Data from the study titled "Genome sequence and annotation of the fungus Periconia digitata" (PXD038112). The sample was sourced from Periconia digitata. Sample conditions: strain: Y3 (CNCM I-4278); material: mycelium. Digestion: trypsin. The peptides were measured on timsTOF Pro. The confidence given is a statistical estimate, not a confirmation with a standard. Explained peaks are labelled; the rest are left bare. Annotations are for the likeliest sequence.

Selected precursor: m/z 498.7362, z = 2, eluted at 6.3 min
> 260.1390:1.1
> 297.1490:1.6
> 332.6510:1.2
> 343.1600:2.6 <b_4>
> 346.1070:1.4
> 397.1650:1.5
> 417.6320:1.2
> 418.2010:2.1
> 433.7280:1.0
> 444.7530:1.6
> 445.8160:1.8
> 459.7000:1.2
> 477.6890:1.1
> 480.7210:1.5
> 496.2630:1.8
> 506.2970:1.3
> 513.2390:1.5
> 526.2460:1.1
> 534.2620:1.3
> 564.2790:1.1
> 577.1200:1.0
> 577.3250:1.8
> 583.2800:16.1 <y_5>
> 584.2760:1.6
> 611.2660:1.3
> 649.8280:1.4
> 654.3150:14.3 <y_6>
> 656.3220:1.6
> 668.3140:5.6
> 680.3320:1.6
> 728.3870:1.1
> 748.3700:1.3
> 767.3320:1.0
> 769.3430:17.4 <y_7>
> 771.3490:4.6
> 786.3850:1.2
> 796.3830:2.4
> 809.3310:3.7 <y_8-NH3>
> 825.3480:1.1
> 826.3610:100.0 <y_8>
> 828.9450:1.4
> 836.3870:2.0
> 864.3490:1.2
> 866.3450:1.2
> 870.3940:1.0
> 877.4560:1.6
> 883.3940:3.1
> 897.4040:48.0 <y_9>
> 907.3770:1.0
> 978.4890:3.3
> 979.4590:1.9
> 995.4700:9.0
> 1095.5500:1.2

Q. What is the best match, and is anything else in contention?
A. VAGDAGSYTR
Match confidence: 99%

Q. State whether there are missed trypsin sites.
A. No, none.

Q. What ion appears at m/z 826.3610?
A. For m/z 826.3610, the assignment is y_8: the last 8 residues (GDAGSYTR), charge 1+.

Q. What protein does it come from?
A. FAD/NAD(P)-binding domain-containing protein (PDIGIT_LOCUS12401, A0A9W4UP32), residues 303 to 312.

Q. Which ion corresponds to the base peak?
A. At m/z 826.3610: y_8, corresponding to the last 8 residues (GDAGSYTR), charge 1+.